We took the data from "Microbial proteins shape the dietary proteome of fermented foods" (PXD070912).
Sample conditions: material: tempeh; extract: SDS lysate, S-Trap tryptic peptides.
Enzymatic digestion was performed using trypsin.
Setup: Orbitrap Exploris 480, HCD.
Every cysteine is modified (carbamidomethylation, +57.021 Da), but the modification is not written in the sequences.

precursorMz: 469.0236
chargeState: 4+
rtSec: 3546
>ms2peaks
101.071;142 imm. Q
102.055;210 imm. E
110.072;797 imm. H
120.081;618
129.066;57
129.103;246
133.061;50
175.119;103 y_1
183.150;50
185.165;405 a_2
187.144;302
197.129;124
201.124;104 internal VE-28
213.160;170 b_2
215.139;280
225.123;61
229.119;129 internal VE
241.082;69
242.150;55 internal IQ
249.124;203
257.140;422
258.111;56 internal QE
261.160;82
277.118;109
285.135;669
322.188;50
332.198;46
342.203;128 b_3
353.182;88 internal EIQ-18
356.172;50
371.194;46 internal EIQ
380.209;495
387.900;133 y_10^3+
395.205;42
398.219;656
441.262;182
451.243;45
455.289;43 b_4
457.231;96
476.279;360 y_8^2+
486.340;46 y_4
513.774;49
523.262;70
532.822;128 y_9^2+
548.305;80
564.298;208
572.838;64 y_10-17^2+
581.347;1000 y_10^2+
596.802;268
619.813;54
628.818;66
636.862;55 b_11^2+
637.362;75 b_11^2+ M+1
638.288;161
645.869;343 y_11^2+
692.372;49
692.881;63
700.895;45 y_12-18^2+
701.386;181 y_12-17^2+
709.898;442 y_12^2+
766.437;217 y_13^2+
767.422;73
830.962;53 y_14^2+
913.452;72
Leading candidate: IVEIQEPIGHRDVVLR
Certainty: 0.99
Molecular formula: C83H141N25O24
Calculated mass: 1872.0581 Da
Intensity explained: 47%
Cleavages seen: 10 of 15